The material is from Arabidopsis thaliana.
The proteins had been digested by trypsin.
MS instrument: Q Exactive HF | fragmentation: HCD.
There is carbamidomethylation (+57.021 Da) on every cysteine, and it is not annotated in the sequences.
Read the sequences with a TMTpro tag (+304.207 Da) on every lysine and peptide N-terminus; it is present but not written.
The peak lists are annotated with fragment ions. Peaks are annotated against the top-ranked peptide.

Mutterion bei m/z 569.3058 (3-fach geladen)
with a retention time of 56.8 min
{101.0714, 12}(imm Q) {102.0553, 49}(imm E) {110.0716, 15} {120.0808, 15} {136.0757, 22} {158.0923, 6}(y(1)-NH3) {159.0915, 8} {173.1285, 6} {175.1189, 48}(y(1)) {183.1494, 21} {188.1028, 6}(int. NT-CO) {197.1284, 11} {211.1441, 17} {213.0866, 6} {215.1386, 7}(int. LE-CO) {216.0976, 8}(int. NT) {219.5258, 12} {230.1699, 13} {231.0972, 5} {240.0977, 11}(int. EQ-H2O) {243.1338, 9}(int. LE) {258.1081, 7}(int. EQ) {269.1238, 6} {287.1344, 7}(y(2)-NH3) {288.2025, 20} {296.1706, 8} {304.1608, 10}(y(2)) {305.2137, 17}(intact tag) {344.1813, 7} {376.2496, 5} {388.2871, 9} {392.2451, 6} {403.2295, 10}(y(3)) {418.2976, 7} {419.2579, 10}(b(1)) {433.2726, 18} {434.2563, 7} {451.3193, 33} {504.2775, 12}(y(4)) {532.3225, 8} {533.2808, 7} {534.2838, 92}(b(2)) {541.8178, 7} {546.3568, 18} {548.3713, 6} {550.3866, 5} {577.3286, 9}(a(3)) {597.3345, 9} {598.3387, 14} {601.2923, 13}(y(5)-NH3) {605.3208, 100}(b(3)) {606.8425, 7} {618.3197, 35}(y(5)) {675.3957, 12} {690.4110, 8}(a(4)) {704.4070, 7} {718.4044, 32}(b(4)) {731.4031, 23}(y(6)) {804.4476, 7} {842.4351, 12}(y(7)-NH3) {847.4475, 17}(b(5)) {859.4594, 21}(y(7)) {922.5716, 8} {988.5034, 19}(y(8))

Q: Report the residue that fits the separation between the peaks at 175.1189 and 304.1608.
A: Gap: 129.0419 | Match: glutamate (E) | Residue mass: 129.0426

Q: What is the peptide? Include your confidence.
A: NDALEQLNTVER
Certainty: confident, 99%

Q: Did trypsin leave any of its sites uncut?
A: Missed sites: 0.

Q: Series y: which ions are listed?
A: y1, y2, y3, y4, y5, y6, y7 and y8.

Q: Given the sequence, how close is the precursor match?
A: That is an error of -0.7 ppm, since the calculated m/z is 569.3062.